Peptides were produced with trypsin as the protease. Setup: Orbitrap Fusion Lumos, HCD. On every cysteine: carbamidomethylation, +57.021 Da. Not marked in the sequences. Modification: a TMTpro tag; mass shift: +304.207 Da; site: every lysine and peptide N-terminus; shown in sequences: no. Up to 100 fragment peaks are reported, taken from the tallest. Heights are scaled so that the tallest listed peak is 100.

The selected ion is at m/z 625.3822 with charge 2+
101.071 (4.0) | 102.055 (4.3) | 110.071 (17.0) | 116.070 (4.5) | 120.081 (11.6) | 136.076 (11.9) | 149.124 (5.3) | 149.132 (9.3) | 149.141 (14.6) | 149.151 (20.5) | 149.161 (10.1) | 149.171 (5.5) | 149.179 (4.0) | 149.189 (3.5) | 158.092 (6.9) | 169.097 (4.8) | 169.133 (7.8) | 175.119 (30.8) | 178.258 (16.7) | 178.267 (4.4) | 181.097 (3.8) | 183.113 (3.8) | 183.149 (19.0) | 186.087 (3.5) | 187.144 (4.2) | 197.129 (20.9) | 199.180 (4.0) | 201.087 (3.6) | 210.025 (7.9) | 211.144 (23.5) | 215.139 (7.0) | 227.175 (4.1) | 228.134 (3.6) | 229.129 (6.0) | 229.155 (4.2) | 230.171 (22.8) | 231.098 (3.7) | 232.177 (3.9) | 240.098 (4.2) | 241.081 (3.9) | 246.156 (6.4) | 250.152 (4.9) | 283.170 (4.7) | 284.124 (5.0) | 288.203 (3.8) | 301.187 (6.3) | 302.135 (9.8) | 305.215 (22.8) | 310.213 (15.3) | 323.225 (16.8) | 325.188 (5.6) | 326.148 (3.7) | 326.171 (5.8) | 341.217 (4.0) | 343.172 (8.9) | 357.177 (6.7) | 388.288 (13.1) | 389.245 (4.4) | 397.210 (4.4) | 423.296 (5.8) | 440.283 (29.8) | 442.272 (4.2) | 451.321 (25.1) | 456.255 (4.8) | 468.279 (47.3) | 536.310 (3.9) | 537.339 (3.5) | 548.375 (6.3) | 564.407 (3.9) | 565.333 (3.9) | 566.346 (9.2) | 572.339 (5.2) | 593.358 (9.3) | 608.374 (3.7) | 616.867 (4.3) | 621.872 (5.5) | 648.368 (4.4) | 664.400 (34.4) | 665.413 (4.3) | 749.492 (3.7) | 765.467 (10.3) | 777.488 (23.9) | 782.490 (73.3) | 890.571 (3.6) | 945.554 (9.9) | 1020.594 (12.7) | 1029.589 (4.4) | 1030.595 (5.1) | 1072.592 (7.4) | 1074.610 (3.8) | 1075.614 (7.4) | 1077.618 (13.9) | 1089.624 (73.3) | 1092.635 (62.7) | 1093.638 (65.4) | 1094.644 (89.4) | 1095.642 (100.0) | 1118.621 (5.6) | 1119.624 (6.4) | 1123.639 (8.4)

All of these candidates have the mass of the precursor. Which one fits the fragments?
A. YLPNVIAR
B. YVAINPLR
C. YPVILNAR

Option C. Ion matches (b and y): 4 for A, 5 for B and 8 for C.

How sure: 99%
Matched peaks:
ion	m/z
y1	175.119
y2	246.156
y7	782.490
b1	468.279
b2	565.333
b3	664.400
b4	777.488
b5	890.571
y1-NH3	158.092
y2-NH3	229.129
y3-NH3	343.172
y4-NH3	456.255
y7-NH3	765.467
a1	440.283
a2	537.339
a4	749.492
p-NH3++	616.867
int(PVI)	310.213
int(ILN)	341.217
int(PVIL)	423.296
int(PVILNA)	608.374
Imm-Y	136.076
whole tag	305.215